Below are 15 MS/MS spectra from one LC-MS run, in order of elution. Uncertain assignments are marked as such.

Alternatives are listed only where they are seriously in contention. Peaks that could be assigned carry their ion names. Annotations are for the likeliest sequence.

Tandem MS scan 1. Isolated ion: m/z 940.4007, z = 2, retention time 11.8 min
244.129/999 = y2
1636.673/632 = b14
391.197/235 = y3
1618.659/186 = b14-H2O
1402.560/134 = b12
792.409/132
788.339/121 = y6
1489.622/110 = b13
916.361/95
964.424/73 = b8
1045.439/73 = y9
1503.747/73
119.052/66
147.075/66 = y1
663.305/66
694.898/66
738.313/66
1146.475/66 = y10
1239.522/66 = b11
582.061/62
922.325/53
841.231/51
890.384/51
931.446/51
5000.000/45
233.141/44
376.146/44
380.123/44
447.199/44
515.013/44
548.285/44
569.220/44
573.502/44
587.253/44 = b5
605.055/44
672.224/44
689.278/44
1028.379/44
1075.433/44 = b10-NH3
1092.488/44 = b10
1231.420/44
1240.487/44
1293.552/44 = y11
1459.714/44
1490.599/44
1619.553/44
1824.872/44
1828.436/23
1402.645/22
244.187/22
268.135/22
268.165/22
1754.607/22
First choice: NVVC(+57.02)NFTEGAM(+15.99)YSFPQ, 99%
Chemical formula: C82H118N20O27S2 | Calculated monoisotopic mass: 1878.7917 Da | Error: -2.6 ppm | Cleavages seen: 10 of 15

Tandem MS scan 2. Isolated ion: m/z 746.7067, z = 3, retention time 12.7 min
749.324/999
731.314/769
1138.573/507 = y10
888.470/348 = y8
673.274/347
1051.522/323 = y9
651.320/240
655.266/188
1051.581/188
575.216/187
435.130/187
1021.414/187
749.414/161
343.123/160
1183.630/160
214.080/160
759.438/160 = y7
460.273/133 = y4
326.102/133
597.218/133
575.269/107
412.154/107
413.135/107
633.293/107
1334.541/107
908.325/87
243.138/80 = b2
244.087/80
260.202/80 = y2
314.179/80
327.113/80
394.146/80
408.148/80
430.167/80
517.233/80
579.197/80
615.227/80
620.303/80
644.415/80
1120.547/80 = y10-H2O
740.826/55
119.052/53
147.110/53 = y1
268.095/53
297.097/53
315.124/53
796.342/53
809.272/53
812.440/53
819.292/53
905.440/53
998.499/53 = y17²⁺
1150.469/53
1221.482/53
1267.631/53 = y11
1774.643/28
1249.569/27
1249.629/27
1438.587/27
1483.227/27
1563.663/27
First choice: LELRRMGN(+0.98)ESYEDAIEALK, 55%

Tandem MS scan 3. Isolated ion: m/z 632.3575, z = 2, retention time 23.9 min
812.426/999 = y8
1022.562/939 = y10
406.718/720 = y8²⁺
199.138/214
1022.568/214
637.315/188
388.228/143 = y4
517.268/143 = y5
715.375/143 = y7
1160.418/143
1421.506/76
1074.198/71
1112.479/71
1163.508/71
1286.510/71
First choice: LQPLPPTEAAAR, 90%
Chemical formula: C56H94N16O17 | Calculated monoisotopic mass: 1262.6983 Da | Error: +1.7 ppm | Cleavages seen: 5 of 11

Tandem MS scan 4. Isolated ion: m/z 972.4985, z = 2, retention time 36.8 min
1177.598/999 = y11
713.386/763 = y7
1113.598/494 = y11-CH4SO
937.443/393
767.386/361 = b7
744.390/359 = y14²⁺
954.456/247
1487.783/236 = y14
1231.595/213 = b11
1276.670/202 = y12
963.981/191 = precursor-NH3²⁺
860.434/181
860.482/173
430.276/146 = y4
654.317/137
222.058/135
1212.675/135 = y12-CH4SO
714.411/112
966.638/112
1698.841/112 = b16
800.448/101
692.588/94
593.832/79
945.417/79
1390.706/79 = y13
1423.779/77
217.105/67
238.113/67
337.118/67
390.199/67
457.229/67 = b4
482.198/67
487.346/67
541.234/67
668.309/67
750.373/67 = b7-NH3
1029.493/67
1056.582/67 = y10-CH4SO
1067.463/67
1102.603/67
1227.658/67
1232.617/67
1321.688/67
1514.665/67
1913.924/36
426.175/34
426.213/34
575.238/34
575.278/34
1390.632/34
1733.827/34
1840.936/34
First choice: LLDDPNVGM(+15.99)LFPADAIAR, 75%; else LLDDPNVGM(+15.99)IFPADAIAR, 15%
I/L variants: identical fragment masses.

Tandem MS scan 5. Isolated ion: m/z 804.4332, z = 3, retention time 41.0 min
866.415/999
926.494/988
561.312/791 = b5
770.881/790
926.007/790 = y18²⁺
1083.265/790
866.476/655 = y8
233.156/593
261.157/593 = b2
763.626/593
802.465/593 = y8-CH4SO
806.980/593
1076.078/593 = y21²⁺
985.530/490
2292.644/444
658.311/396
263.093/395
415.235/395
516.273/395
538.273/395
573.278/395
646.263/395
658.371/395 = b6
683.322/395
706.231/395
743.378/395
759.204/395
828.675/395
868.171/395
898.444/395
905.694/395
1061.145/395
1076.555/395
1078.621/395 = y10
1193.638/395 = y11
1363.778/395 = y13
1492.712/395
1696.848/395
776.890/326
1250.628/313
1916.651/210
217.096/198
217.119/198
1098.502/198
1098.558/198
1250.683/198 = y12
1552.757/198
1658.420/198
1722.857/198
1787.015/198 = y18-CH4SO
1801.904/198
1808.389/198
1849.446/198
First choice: FLSNVPGVYAIGDVIPGPM(+15.99)LAHK, 25%; else FLSNVPGVYAIGDVIP(+15.99)GPMLAHK, 10%
The doubt is over which residue is modified.

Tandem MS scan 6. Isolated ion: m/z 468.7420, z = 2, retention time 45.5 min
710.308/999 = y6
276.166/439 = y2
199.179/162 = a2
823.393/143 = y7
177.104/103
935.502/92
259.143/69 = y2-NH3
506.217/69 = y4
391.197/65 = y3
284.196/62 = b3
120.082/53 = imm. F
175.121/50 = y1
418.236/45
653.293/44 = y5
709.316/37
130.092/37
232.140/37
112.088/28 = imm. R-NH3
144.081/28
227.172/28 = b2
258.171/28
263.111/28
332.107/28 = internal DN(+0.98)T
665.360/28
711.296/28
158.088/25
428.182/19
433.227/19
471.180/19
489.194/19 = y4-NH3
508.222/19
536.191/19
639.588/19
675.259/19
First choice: IIGFDN(+0.98)TR, 99%
Chemical formula: C41H65N11O14 | Calculated monoisotopic mass: 935.4712 Da | Error: -1.9 ppm | Cleavages seen: 7 of 7

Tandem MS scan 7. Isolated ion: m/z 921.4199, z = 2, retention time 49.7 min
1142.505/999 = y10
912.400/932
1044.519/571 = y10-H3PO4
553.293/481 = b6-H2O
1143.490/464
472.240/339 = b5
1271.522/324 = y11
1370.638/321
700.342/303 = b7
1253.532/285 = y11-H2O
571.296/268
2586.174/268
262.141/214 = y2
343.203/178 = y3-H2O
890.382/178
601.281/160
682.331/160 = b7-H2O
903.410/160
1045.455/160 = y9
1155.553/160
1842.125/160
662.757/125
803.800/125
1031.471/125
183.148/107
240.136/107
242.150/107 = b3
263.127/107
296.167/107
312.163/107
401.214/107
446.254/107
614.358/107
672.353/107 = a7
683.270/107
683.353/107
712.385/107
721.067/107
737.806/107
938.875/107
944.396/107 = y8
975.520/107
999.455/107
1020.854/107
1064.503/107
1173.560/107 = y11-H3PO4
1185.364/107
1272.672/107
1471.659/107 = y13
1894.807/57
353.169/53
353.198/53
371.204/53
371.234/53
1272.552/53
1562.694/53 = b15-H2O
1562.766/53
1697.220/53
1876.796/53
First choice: AAVETVEPTTDSS(+79.97)IVDK, 55%; else AAVETVEPTTDS(+79.97)SIVDK, 35%; else AAVETVEPTT(+79.97)DSSIVDK, 5%
The doubt is over which residue is modified.

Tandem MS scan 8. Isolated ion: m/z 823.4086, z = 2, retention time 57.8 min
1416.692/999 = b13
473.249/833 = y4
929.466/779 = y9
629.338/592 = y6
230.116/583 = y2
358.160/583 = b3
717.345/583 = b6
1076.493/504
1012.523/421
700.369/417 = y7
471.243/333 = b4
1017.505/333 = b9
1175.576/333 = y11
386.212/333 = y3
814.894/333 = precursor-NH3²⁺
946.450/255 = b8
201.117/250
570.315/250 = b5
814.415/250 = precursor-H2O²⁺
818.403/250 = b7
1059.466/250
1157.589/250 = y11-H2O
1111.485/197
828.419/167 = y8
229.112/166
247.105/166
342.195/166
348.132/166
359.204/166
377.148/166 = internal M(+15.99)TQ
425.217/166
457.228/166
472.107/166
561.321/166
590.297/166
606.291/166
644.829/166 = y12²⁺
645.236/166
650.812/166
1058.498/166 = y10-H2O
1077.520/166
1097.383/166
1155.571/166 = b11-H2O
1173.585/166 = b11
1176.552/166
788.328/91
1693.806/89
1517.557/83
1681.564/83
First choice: DIELVM(+15.99)TQAGVSRPN, 90%
Chemical formula: C68H116N20O25S | Calculated monoisotopic mass: 1644.8141 Da | Error: -7.0 ppm | Cleavages seen: 10 of 14

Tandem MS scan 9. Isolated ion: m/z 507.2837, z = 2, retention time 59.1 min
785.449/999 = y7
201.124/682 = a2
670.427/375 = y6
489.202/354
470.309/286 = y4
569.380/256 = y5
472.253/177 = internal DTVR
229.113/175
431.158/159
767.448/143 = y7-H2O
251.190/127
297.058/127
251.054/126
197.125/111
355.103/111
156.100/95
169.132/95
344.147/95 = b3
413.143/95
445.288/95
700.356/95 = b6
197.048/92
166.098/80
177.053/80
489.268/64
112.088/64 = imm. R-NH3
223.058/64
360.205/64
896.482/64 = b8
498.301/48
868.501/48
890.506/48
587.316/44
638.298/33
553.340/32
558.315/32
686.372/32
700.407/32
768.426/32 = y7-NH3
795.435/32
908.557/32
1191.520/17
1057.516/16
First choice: DLDTVRPVV, 99%
Chemical formula: C44H76N12O15 | Calculated monoisotopic mass: 1012.5553 Da | Error: -2.4 ppm | Cleavages seen: 6 of 8

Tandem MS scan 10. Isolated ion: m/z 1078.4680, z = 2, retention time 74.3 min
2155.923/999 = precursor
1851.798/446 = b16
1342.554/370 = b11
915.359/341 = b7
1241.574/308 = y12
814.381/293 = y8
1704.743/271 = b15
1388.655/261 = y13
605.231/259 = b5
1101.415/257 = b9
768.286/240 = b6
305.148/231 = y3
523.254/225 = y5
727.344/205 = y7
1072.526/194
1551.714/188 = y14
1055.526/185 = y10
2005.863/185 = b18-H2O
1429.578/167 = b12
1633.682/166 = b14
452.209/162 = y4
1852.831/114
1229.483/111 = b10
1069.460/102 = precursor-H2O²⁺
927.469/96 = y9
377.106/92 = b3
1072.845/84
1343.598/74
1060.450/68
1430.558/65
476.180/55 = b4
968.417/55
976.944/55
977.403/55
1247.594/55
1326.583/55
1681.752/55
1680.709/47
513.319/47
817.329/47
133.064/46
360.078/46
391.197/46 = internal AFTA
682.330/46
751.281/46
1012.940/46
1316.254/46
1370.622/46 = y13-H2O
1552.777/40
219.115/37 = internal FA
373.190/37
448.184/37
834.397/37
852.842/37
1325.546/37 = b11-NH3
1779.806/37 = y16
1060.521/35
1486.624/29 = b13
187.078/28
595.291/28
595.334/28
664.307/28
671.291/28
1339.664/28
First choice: NDM(+15.99)VEYFGEQLSGFAFTAN, 99%
Chemical formula: C96H134N22O33S | Calculated monoisotopic mass: 2154.9204 Da | Error: +0.5 ppm | Cleavages seen: 13 of 18

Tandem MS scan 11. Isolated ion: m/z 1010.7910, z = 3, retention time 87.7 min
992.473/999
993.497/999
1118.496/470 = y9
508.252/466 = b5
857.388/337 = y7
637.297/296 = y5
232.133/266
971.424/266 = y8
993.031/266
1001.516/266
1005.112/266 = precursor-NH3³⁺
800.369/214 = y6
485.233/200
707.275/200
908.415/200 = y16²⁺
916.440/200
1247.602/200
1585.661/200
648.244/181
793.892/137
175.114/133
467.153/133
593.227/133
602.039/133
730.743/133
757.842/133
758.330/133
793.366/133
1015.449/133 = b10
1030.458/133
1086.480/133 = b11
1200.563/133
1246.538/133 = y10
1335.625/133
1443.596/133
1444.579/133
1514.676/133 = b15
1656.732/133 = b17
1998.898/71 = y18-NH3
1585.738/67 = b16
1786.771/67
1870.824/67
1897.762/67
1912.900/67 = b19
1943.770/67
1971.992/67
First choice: GFGFVTM(+15.99)STAAEVEAAAQQFNGYEFEGR, 90%
Chemical formula: C134H192N34O45S | Calculated monoisotopic mass: 3029.3502 Da | Error: +0.3 ppm | Cleavages seen: 13 of 27

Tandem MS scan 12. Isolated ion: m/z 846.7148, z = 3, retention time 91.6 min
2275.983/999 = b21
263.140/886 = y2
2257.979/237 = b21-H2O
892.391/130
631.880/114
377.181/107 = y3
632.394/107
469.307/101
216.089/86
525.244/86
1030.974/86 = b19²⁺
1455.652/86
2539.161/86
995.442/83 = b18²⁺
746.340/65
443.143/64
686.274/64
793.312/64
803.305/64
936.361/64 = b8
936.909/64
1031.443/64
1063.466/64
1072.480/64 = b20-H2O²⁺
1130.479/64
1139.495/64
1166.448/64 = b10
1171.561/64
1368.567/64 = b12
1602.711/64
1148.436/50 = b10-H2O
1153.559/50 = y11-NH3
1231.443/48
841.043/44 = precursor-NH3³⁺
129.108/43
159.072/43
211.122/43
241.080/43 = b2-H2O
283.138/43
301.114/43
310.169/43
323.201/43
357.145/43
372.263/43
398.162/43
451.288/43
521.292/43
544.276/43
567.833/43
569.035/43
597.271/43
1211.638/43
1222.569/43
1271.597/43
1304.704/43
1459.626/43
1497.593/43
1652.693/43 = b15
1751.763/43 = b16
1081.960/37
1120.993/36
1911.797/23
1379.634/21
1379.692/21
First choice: EEDDGKFDETTTQGVVHTATNPF, 90%
Chemical formula: C108H160N28O43 | Calculated monoisotopic mass: 2537.1194 Da | Error: +1.2 ppm | Cleavages seen: 9 of 22

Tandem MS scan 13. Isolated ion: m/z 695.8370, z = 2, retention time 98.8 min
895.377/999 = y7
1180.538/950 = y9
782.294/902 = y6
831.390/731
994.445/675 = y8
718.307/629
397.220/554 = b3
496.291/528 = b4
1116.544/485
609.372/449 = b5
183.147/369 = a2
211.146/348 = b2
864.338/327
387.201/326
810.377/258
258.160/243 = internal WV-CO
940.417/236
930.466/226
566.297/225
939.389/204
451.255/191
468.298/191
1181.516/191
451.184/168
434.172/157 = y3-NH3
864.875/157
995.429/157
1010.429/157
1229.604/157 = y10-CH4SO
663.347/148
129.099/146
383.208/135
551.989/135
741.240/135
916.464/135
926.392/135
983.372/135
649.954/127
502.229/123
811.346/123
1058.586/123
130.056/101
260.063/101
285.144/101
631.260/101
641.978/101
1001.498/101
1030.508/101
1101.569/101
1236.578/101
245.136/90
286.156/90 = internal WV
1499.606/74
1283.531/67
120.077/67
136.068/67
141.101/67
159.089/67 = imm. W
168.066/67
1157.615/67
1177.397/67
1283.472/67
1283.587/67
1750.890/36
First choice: PIWVISEDM(+15.99)ER, 65%

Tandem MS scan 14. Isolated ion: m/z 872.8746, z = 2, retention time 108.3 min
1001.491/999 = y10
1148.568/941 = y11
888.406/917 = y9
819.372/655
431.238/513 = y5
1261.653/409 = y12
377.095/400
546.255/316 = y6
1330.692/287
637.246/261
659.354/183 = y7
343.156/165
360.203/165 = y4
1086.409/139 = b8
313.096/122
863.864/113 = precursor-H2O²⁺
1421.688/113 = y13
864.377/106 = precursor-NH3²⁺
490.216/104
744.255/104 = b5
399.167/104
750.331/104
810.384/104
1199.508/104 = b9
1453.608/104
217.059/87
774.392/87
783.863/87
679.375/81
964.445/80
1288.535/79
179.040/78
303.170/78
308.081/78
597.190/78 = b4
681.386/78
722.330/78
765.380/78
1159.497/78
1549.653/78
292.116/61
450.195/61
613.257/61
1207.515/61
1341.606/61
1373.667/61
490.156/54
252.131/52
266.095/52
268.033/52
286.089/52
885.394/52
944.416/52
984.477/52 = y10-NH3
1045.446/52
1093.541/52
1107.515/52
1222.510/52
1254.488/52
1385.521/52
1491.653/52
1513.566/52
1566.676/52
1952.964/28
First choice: M(+31.99)C(+57.02)C(+57.02)LFINDLDAGAGR, 90%
Chemical formula: C70H113N21O25S3 | Calculated monoisotopic mass: 1743.7379 Da | Error: -1.8 ppm | Cleavages seen: 9 of 14

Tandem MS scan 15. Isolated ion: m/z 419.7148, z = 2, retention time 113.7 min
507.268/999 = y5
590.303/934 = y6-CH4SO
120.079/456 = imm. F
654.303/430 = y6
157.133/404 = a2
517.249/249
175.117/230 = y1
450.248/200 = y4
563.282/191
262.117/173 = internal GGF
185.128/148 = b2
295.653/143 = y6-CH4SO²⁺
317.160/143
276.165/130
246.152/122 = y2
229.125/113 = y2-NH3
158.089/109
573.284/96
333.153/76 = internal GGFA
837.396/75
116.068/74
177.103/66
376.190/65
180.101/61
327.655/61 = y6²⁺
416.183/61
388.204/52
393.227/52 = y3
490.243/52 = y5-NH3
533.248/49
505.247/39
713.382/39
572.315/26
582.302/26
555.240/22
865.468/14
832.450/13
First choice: ALM(+15.99)GGFAR, 99%
Chemical formula: C36H59N11O10S | Calculated monoisotopic mass: 837.4167 Da | Error: -2.0 ppm | Cleavages seen: 6 of 7 | Protein match: ATP synthase epsilon chain, chloroplastic (atpE, P09468)

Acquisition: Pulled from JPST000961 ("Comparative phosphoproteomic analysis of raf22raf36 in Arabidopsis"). Source organism: Arabidopsis thaliana. Phosphopeptide-enriched protein digests from Arabidopsis plants analysed by LC-MS/MS on a TripleTOF 5600. Peptides were generated by digestion with trypsin. Instrument: TripleTOF 5600.